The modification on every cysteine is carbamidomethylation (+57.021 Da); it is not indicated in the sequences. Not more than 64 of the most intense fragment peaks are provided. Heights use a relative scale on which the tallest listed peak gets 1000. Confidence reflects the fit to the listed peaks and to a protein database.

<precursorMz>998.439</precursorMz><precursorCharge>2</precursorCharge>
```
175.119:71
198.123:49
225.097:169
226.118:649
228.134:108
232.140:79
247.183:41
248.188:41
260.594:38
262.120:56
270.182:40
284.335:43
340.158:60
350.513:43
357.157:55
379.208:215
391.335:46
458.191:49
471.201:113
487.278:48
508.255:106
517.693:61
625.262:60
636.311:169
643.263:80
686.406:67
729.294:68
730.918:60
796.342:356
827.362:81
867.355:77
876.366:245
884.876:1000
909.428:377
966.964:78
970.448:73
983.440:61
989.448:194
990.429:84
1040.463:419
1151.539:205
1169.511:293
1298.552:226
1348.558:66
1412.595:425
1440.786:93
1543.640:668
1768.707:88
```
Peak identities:
y1 +R 175.119
y2 +G 232.140
y3 +F 379.208
y4 +E 508.255
y5 +Q 636.311
y6 +C 796.342
y7 +L 909.428
y8 +M 1040.463
y9 +E 1169.511
y10 +E 1298.552
y11 +N 1412.595
y12 +M 1543.640
y14²⁺ +PQ 884.876
b2 +IN 228.134
b7 827.362
y14-NH3²⁺ 876.366
p-H2O²⁺ 989.448
internal PQ-CO 198.123
internal PQ 226.118
internal PQM 357.157
internal NPQM 471.201
Plausible peptides:
1. INPQMNEEMLCQEFGR (prob. 99%)
Modified residues: only the fixed ones
Molecular formula: C82H130N24O28S3
Intensity explained: 76%
Protein match: U2 snRNP-associated SURP motif-containing protein (U2SURP, O15042)
Organism: Homo sapiens
Observed mass: 1994.863 Da
Residues whose order the peaks leave open: I1-N2, P3-Q4

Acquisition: In terms of species, the sample is from Homo sapiens. Conditions of this sample: strain: K562; treatment: none (nuclear proteome); extract: nuclear extract, FASP digest; method: label-free, SAX fractionation; fraction: SAX pH 5. Peptides were fragmented with HCD.